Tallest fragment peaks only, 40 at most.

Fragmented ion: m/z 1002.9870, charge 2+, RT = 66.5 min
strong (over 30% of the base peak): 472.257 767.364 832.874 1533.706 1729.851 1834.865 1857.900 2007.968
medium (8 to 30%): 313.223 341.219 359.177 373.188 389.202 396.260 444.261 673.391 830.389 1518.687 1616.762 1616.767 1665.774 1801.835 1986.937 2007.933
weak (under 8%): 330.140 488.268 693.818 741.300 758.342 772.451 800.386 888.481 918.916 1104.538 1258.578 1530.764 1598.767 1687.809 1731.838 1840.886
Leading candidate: AVGIMPTC(cam)AGC(cam)DVK(cam)VIQE, 0.90
PTMs: carbamidomethylation on C8, carbamidomethylation on C11 and carbamidomethylation on K14 | Formula: C83H141N23O28S3 | Mass error: +5.8 ppm | Matched intensity: 66% | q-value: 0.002 | Protein: Uncharacterized protein (A0A6M4B741) | Location: 487-504 | Neutral mass: 2003.959 Da
Labelled peaks: {"a(4)": 313.223, "b(4)": 341.219, "y(3)": 389.202, "a(5)": 444.261, "b(5)": 472.257, "y(4)": 488.268, "y(5)": 673.391, "y(13)-H2O^2": 758.342, "y(13)^2": 767.364, "y(6)": 772.451, "b(15)-NH3^2": 800.386, "b(8)": 830.389, "y(14)^2": 832.874, "y(9)": 1104.538, "y(13)": 1533.706, "b(15)-H2O": 1598.767, "b(15)": 1616.762, "b(16)": 1729.851, "y(16)": 1834.865, "b(17)-NH3": 1840.886, "b(17)": 1857.900}

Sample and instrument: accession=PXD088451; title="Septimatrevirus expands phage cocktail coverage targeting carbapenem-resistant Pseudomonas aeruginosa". The proteins were cleaved with trypsin. The experiment used timsTOF HT as its mass spectrometer.